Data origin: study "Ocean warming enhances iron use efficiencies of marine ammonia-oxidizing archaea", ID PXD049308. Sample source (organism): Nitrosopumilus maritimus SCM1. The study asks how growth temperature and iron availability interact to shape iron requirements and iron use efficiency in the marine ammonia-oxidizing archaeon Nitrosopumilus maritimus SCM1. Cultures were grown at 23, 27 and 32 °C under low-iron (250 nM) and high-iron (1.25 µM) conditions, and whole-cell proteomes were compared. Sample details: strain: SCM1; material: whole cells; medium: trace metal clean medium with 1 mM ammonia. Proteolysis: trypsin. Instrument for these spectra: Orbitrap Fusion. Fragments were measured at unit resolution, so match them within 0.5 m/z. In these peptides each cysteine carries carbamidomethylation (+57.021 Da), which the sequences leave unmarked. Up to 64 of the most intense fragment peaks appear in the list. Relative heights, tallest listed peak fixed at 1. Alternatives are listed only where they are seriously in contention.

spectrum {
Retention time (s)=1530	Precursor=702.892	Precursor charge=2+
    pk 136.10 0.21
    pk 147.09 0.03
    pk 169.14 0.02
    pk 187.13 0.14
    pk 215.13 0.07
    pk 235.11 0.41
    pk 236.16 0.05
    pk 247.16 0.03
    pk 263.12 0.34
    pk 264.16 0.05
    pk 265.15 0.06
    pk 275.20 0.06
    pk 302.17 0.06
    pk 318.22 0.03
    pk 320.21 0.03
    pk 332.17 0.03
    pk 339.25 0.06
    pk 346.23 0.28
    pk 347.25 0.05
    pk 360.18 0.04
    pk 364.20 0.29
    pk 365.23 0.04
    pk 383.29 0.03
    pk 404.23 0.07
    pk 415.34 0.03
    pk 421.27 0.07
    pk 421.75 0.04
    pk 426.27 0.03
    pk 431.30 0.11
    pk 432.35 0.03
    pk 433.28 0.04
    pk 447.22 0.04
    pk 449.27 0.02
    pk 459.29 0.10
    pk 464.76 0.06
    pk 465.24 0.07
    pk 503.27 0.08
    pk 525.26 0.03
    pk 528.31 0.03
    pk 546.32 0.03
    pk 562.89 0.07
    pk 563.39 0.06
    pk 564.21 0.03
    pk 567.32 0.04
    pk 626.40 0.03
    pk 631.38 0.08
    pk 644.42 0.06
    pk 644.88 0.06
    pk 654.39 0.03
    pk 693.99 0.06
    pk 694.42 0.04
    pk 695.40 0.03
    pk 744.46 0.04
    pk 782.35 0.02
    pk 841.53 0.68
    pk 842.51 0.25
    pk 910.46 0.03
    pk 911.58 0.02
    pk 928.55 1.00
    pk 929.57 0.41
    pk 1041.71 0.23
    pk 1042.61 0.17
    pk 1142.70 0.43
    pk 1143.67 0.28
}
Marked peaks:
imm(Y)	136.10
y1	147.09
a2	235.11
b2	263.12
y3	275.20
b3-H2O	346.23
b3	364.20
b3 13C	365.23
y4	404.23
y8²⁺	421.27
a4	449.27
b4-H2O	459.29
y9²⁺	464.76
y5	503.27
b5-H2O	546.32
y6	631.38
precursor-H2O²⁺	693.99
y7	744.46
y8	841.53
y8 13C	842.51
y9-H2O	910.46
y9	928.55
y9 13C	929.57
y10	1041.71
y10 13C	1042.61
y11	1142.70
y11 13C	1143.67
Putative IDs: {"VYTISPIQVEGAK": "very high, 99%"}
Modified residues: none
Elemental formula: C64H105N15O20
Calculated mass: 1403.7660 Da
Intensity explained: 77%
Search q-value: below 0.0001
From protein: NAD kinase (nadK, A9A5D7)
Position in protein: 42-54
Measured neutral mass: 1403.769 Da
Residues whose order the peaks leave open: V1-Y2, G11-A12